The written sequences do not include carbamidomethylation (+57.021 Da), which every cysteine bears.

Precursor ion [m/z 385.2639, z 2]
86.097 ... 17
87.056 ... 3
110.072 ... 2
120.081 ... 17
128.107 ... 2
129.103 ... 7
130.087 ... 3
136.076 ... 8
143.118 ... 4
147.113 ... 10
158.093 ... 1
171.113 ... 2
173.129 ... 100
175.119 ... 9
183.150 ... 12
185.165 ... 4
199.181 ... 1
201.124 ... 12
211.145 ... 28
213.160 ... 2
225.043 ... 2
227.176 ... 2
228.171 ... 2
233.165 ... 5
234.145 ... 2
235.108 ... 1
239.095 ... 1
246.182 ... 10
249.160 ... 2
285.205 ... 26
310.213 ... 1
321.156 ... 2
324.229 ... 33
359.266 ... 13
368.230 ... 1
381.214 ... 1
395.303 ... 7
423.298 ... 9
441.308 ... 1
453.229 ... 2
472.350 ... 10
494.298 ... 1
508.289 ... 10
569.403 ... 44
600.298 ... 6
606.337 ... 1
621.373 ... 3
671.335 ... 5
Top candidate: SLPLLVK
Match confidence: high
Mods: none; Precursor mass error: +3.0 ppm; Backbone bonds with an ion: 5 of 6; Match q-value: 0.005; From protein: Nucleoporin NDC1 (Ndc1, A0A8C2N207); Location: 311-317; Residues whose order the peaks leave open: S1-L2
Explained peaks:
* 147.113 = y(1)
* 246.182 = y(2)
* 359.266 = y(3)
* 472.350 = y(4)
* 569.403 = y(5)
* 285.205 = y(5)++
* 201.124 = b(2)
* 129.103 = y(1)-H2O
* 130.087 = y(1)-NH3
* 228.171 = y(2)-H2O
* 173.129 = a(2)
* 183.150 = int. LP-CO
* 185.165 = int. LV-CO
* 199.181 = int. LL-CO
* 211.145 = int. LP
* 213.160 = int. LV
* 227.176 = int. LL
* 324.229 = int. LPL
* 423.298 = int. PLLV
* 86.097 = L/I immonium

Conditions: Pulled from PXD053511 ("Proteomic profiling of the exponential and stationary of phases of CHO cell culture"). Organism: Cricetulus griseus. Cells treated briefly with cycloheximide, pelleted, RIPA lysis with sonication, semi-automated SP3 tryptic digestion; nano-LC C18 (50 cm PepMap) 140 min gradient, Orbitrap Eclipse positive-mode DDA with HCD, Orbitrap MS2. Conditions of this sample: strain: CHO-K1GS (non-antibody producing); material: cell pellet; medium: CD FortiCHO with 4 mM L-glutamine; treatment: cycloheximide before harvest; dose: 100 µg/ml for 5 min; time: 96 h (exponential phase). Peptides were generated by digestion with trypsin. The measurements used Orbitrap Eclipse as the mass spectrometer and HCD for fragmentation.